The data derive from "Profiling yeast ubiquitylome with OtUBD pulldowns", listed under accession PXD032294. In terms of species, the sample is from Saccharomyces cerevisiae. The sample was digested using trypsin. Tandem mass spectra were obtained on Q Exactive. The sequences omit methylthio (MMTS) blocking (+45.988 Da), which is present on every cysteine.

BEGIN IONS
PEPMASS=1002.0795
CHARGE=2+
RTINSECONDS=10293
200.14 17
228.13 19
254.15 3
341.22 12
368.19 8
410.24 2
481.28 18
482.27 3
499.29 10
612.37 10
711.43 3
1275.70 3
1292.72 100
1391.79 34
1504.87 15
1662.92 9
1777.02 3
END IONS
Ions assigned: 1292.72 -> y11, 1391.79 -> y12 +V, 1504.87 -> y13 +I, 1662.92 -> y15 +SA, 228.13 -> b2 +NI, 341.22 -> b3 +L, 499.29 -> b5 +SA, 612.37 -> b6 +I, 711.43 -> b7 +V, 1275.70 -> y11-NH3, 410.24 -> b4-H2O, 481.28 -> b5-H2O, 200.14 -> a2
Sequences that fit:
1. NILSAIVPLYTTLLNTTR | 90%
Chemical formula: C91H155N23O27; Error: -0.9 ppm; Matched intensity: 93%; Source protein: NAD-capped RNA hydrolase NPY1 (NPY1, P53164); Order taken from the database: N1-I2, S4-A5, P8-R18